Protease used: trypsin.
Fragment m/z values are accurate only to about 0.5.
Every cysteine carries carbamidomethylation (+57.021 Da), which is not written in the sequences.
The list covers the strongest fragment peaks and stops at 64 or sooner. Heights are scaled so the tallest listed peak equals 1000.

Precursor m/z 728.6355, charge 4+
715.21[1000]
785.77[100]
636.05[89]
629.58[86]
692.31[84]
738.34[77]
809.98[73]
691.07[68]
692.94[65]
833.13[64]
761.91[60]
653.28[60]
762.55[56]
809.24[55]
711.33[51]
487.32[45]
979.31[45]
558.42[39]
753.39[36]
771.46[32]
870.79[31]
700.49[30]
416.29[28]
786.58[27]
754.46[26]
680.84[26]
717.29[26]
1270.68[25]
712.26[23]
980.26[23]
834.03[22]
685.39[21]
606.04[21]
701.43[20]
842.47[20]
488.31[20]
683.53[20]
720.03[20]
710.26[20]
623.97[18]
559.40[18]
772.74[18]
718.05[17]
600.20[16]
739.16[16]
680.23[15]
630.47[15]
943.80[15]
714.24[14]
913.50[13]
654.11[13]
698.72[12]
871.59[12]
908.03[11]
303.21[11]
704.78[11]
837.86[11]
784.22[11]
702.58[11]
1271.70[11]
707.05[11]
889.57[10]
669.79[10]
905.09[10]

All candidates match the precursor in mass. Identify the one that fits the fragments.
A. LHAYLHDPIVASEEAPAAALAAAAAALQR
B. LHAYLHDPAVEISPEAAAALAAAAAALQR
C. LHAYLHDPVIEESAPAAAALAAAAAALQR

B
The matched b and y ions number 23 for A, 26 for B and 24 for C.

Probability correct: 99%
Labelled peaks: b24+++ = 785.77 | b18+++ or y6+ = 629.58 | y4+ = 487.32 | y5+ = 558.42 | y8+ = 771.46 | y7+ = 700.49 | y3+ = 416.29 | y9+ = 842.47 | y4+ isotope = 488.31 | y7-NH3+ = 683.53 | y5+ isotope = 559.40